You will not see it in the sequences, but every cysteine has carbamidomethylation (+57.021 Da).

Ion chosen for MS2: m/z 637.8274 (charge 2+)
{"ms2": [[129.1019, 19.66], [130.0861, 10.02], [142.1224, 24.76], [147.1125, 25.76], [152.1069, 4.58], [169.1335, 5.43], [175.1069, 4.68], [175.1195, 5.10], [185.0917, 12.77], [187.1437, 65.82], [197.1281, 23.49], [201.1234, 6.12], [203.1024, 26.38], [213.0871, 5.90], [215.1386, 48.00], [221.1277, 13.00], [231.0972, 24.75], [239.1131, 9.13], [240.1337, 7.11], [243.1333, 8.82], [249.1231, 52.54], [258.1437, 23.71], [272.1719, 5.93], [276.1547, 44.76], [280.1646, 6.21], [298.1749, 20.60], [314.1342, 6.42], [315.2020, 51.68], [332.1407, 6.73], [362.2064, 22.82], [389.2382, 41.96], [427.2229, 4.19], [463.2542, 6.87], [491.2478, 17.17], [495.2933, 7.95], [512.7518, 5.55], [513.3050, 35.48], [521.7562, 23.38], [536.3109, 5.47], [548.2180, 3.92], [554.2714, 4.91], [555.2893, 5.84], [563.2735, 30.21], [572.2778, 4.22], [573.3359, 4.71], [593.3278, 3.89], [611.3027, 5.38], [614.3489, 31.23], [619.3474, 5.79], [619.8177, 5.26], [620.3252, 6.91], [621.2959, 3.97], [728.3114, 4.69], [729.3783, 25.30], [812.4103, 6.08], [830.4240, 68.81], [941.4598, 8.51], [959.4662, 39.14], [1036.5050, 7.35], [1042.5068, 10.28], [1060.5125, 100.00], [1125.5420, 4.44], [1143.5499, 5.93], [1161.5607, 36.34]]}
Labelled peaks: 129.1019 y1-H2O, 130.0861 y1-NH3, 147.1125 y1, 175.1069 int TT-CO, 185.0917 int TT-H2O, 187.1437 a2, 197.1281 b2-H2O, 201.1234 y2-NH3, 203.1024 int TT, 213.0871 int TE-H2O, 215.1386 b2, 231.0972 int TE, 298.1749 b3-H2O, 314.1342 int DTP, 315.2020 y3, 495.2933 y5-H2O, 513.3050 y5, 521.7562 y10-H2O²⁺, 572.2778 y11-H2O²⁺, 614.3489 y6, 729.3783 y7, 812.4103 y8-H2O, 830.4240 y8, 941.4598 y9-H2O, 959.4662 y9, 1042.5068 y10-H2O, 1060.5125 y10, 1143.5499 y11-H2O, 1161.5607 y11
Possible peptides:
1) ITTETDTPTPAK (99%)
PTMs: none
Formula: C54H91N13O22
Calculated monoisotopic mass: 1273.6402 Da
Matched intensity: 64%
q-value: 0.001
Termini: one end was not made by the enzyme

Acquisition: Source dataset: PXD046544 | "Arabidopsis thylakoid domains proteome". Sampled organism(s): Arabidopsis thaliana. Conditions of this sample: strain: Col-0; genotype: wild type; material: thylakoid stroma lamellae fraction. enzyme=trypsin. Recorded with HCD fragmentation (instrument: Q Exactive).